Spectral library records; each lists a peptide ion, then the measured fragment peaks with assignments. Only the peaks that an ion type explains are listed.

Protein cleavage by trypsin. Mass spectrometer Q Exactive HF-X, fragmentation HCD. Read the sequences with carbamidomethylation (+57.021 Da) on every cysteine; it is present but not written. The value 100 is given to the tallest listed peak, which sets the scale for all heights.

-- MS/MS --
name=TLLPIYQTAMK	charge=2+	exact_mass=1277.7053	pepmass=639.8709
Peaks
101.073 ... 10 "imm. Q"
129.104 ... 7 "y1-H2O"
136.078 ... 26 "imm. Y"
147.115 ... 8 "y1"
183.152 ... 22 "internal-LP-CO"
187.147 ... 81 "a2"
211.147 ... 13 "internal-LP"
215.142 ... 100 "b2"
249.163 ... 13 "internal-IY-CO"
277.158 ... 5 "internal-IY"
328.228 ... 7 "b3"
374.213 ... 4 "internal-PIY"
450.244 ... 8 "y4"
476.258 ... 37 "y8++"
502.274 ... 5 "internal-PIYQ"
532.802 ... 4 "y9++"
578.306 ... 7 "y5"
603.323 ... 3 "internal-PIYQT"
674.360 ... 8 "internal-PIYQTA"
741.369 ... 28 "y6"
854.455 ... 10 "y7"
951.509 ... 65 "y8"
1064.596 ... 9 "y9"
Confidence: 99%